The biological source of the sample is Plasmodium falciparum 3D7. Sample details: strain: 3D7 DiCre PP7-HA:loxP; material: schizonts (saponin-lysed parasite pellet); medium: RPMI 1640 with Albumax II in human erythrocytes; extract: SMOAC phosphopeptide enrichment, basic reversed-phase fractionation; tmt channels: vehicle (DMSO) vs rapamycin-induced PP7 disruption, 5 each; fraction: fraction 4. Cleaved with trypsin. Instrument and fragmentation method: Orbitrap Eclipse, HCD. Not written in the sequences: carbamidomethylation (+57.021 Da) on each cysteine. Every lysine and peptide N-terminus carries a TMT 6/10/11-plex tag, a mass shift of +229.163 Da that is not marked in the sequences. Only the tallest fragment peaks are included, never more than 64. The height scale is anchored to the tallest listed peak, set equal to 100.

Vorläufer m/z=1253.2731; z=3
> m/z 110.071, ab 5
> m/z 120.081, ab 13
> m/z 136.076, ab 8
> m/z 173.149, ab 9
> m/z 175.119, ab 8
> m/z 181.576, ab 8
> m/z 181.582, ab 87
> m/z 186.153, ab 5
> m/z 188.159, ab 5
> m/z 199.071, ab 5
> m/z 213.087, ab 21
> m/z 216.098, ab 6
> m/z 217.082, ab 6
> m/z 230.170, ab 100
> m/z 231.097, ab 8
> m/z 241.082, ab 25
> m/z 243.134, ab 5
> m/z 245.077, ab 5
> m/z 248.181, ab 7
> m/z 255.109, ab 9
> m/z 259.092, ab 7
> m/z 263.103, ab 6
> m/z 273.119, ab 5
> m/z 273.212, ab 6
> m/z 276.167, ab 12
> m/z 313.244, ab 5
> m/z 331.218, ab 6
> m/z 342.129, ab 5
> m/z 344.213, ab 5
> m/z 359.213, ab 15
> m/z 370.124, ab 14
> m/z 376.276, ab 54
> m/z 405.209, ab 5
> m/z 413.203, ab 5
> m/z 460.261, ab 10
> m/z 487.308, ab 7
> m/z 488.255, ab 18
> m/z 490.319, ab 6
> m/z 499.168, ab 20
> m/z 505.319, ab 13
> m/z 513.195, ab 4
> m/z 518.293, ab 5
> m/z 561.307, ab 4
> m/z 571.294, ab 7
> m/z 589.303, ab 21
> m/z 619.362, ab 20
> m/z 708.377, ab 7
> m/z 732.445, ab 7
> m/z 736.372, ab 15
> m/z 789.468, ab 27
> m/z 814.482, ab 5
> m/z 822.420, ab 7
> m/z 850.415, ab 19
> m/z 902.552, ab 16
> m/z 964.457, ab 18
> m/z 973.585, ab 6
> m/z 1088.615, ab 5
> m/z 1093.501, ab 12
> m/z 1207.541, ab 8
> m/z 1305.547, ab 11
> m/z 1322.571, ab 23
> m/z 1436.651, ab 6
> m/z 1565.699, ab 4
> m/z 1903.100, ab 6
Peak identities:
120.081  immonium F
199.071  internal DT-H2O
213.087  internal ET-H2O
216.098  internal NT
217.082  internal DT
230.170  tag ion
231.097  internal ET
241.082  internal EE-H2O
243.134  internal IE
255.109  internal GNT-H2O
259.092  internal EE
263.103  internal FD
273.119  internal GNT
331.218  a1
359.213  b1
376.276  y1
460.261  a2
487.308  y2-H2O
488.255  b2
505.319  y2
561.307  a3
571.294  b3-H2O
589.303  b3
619.362  y3
708.377  a4
732.445  y4
736.372  b4
789.468  y5
822.420  a5
850.415  b5
902.552  y6
964.457  b6
973.585  y7
1088.615  y8
1093.501  b7
1207.541  b8
1305.547  b9-NH3
1322.571  b9
Assignment: EETFNNENDIEGNTEEIVDTFDALGLNEK, confident
Modified residues: only the fixed ones
Precursor mass error: +2.1 ppm
Share of listed intensity explained: 69%
Backbone bonds with an ion: 17 of 28
Precursor neutral mass: 3756.797 Da